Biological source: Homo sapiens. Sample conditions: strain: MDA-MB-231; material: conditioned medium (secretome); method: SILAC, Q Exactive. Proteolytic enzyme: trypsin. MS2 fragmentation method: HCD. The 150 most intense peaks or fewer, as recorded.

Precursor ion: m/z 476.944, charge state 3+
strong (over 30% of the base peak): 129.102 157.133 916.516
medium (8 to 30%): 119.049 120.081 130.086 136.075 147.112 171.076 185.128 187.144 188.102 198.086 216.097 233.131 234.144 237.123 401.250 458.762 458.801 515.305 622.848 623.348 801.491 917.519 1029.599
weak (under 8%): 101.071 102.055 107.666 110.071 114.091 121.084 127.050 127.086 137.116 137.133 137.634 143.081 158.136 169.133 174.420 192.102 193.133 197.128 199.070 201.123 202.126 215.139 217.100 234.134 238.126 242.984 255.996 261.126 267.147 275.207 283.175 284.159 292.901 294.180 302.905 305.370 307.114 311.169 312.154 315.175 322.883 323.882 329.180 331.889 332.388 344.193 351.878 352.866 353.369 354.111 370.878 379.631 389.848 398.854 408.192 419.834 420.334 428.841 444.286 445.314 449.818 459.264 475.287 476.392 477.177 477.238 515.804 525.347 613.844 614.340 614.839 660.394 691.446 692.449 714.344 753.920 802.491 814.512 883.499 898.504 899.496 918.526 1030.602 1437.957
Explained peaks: y(1) (147.11); y(2) (234.14); y(4) (475.29); y(7) (801.49); y(7) 2+ (401.25); y(8) (916.52); y(8) 2+ (458.76); y(9) (1029.60); y(9) 2+ (515.31); y(11) 2+ (622.85); b(2) (185.13); y(1)-H2O (129.10); y(1)-NH3 (130.09); y(3)-H2O (344.19); y(8)-H2O (898.50); y(8)-NH3 (899.50); y(11)-H2O 2+ (613.84); y(11)-NH3 2+ (614.34); a(2) (157.13); internal TL-CO (187.14); internal NT-CO (188.10); internal TL-H2O (197.13); internal NT-H2O (198.09); internal TL (215.14); internal NT (216.10); internal INT-H2O (311.17); internal INT (329.18); immonium Q (101.07); a(2) iso1 (158.14); internal NT iso1 (217.10); y(8) 2+ iso1 (459.26); y(9) 2+ iso1 (515.80); y(11)-NH3 2+ iso1 (614.84); y(11) 2+ iso1 (623.35); y(7) iso1 (802.49); y(8) iso1 (917.52); y(8) iso2 (918.53); y(9) iso1 (1030.60)
Putative IDs:
  AINTLN[Deamidated]GLRLQSK (confidence 99%)
Theoretical neutral mass: 1427.8096 Da
Share of listed intensity explained: 62%
Backbone bonds with an ion: 7 of 12
Order taken from the database: A1-I2, N3-T4, G7-R9, L10-Q11